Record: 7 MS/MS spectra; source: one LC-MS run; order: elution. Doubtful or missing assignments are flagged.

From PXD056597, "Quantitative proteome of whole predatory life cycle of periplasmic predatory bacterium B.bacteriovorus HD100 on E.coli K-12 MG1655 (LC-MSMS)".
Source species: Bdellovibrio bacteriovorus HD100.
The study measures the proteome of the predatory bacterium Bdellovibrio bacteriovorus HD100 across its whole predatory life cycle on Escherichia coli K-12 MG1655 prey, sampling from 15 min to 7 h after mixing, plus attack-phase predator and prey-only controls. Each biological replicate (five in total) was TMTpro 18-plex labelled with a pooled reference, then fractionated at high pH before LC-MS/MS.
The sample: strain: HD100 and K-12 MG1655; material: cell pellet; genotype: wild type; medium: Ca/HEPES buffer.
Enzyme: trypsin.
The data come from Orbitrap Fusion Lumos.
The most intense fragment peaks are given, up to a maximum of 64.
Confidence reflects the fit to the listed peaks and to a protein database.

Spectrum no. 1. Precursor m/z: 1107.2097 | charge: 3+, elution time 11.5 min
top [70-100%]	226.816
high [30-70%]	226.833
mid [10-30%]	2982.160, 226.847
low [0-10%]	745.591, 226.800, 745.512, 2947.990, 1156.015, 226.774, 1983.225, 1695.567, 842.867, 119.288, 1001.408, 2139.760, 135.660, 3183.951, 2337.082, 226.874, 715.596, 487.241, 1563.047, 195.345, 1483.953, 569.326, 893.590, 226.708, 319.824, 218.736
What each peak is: none made
Leading candidate: unassigned

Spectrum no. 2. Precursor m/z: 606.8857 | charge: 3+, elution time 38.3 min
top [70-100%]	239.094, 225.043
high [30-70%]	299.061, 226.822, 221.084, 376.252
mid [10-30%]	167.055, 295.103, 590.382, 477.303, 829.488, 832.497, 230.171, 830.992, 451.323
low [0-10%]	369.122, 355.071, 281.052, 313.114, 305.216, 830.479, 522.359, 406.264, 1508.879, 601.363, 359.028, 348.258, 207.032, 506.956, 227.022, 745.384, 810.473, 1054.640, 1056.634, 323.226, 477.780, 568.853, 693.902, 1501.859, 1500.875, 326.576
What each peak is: none made
Leading candidate: unassigned

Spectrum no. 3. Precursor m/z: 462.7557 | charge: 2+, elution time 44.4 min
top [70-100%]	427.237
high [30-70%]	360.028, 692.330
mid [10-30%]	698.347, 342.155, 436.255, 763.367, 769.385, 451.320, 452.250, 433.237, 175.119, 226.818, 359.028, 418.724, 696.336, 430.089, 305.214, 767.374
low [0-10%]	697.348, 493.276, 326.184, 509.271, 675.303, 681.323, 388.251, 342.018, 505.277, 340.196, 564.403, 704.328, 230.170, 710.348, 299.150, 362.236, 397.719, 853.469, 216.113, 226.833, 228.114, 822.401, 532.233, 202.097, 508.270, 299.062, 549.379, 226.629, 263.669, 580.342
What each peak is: none made
Leading candidate: not identified

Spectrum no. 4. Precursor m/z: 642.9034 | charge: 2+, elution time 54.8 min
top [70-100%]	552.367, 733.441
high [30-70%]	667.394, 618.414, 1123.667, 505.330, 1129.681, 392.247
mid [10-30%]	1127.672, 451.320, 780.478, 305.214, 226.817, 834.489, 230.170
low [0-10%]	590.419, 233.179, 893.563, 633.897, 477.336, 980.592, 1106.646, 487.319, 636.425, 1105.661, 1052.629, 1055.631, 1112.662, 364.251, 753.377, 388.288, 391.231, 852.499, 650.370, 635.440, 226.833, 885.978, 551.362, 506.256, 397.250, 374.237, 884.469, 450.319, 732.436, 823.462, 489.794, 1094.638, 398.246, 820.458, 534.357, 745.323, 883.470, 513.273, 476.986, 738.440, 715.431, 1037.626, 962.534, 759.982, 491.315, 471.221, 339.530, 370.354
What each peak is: none made
Leading candidate: unassigned

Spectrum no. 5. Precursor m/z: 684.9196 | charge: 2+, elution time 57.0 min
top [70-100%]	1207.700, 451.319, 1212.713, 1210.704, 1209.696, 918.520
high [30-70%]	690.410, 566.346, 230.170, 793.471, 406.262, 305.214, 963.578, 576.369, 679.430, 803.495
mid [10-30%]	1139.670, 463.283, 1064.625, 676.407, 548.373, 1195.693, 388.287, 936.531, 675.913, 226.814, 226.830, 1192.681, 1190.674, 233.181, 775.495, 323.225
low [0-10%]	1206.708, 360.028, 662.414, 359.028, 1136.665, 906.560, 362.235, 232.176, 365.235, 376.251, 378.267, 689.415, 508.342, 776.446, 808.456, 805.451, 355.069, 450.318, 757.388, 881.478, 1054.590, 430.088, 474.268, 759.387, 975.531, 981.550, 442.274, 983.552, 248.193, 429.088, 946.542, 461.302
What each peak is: y1+ 451.32; y2+ 566.35; y3+ 679.43; y4+ 793.47; y5+ 906.56; y6+ 963.58; b1+ 406.26; b2+ 463.28; b3+ 576.37; b4+ 690.41; b5+ 803.50; b6+ 918.52; y4-NH3+ 776.45; a1+ 378.27; a3+ 548.37; a4+ 662.41; a5+ 775.50; p-H2O++ 675.91; p-NH3++ 676.41; tag ion 305.21
Leading candidate: [TMTpro]-TGLNLDK[TMTpro]
How sure: 0.95
Mods: a TMTpro tag on the N-terminus and a TMTpro tag on K7
Bonds covered: 6 of 6
Taxon: Bdellovibrio bacteriovorus

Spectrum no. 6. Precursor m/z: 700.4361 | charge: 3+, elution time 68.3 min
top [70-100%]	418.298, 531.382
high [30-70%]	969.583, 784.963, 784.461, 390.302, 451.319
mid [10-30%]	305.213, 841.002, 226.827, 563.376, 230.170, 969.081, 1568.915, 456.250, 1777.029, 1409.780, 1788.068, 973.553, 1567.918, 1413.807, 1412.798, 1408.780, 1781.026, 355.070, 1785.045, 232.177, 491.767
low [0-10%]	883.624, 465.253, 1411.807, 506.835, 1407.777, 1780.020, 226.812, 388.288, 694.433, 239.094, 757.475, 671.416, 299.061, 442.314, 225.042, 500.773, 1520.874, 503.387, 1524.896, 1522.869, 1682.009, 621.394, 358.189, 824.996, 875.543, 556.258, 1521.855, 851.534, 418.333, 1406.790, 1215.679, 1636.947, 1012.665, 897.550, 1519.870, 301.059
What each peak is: y1+ 451.32; y2+ 883.62; y2++ 442.31; y3+ 1012.67; y3++ 506.84; y4++ 563.38; y6++ 671.42; y8+ 1567.92; y8++ 784.46; y9++ 841.00; b1+ 418.30; b2+ 531.38; b4+ 757.48; b6+ 973.55; b8+ 1215.68; a1+ 390.30; a2+ 503.39; int(PETDL) 556.26; tag ion 305.21; y8++ M+1 784.96; y8+ M+1 1568.92
Leading candidate: [TMTpro]-ILPETDLEK[TMTpro]K[TMTpro] at M+1
How sure: 0.90
Mods: a TMTpro tag on the N-terminus, a TMTpro tag on K9 and a TMTpro tag on K10
Bonds covered: 7 of 9

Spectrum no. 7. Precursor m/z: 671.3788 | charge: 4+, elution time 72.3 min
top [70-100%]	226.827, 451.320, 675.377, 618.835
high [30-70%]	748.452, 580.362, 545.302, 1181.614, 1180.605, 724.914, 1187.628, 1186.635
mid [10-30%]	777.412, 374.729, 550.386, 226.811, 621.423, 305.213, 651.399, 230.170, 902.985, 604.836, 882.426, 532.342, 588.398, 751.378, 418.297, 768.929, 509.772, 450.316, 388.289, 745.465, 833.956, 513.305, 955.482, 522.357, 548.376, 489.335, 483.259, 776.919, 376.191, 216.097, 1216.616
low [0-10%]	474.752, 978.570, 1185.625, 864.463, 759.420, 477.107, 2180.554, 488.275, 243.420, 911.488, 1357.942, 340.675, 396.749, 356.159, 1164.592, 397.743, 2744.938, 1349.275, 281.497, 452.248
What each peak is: y1+ 451.32; y2+ 580.36; y3+ 651.40; y4+ 748.45; y4++ 374.73; b6++ 488.28; b7++ 545.30; b8++ 618.84; b9++ 675.38; b10++ 724.91; b14++ 911.49; b11-H2O++ 759.42; b14-NH3++ 902.99; tag ion 305.21
Leading candidate: [TMTpro]-RAQSVENFLVSQGTLPAEK[TMTpro]
How sure: 0.98
Mods: a TMTpro tag on the N-terminus and a TMTpro tag on K19
Bonds covered: 10 of 18
Taxon: Bdellovibrio bacteriovorus